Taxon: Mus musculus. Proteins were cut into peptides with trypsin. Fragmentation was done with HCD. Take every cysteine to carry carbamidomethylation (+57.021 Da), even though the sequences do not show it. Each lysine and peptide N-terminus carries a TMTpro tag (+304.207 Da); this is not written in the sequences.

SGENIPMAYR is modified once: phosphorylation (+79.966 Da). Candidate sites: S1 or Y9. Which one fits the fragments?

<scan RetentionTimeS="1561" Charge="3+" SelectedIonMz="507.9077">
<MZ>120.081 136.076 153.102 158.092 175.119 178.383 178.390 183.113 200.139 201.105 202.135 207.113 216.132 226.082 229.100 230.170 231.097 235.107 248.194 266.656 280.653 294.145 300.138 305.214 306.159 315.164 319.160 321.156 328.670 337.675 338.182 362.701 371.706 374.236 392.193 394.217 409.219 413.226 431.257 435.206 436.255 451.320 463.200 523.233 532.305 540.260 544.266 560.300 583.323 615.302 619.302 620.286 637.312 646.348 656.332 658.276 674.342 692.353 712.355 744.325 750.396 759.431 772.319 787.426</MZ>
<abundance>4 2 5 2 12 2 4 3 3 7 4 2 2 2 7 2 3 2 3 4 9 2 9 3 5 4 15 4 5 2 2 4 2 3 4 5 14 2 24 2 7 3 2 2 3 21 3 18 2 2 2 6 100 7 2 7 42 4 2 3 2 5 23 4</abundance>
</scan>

Agreement with y(4) at 540.260, y(5) at 637.312 and b(4) at 772.319 is found for S1 but not for Y9. The residue carrying it is S1: S[Phospho]GENIPMAYR.

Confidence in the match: high, 99%
Assignments: y(1) +R (175.119), y(2) +Y (338.182), y(3) +A (409.219), y(4) +M (540.260), y(5) +P (637.312), y(5)^2+ (319.160), y(6) +I (750.396), b(3) +S[Phospho]GE (658.276), b(4) +N (772.319), y(1)-NH3 (158.092), y(2)-NH3 (321.156), y(3)-NH3 (392.193), y(4)-NH3 (523.233), y(5)-NH3 (620.286), b(2)-H3PO4 (431.257), b(3)-H3PO4 (560.300), b(4)-H3PO4 (674.342), b(5)-H3PO4 (787.426), a(4) (744.325), internal PM-CO (201.105), internal AY-CO (207.113), internal PM (229.100), internal AY (235.107), internal PMA (300.138), internal IPMA (413.226), internal PMAY (463.200), Y immonium (136.076), whole tag (305.214)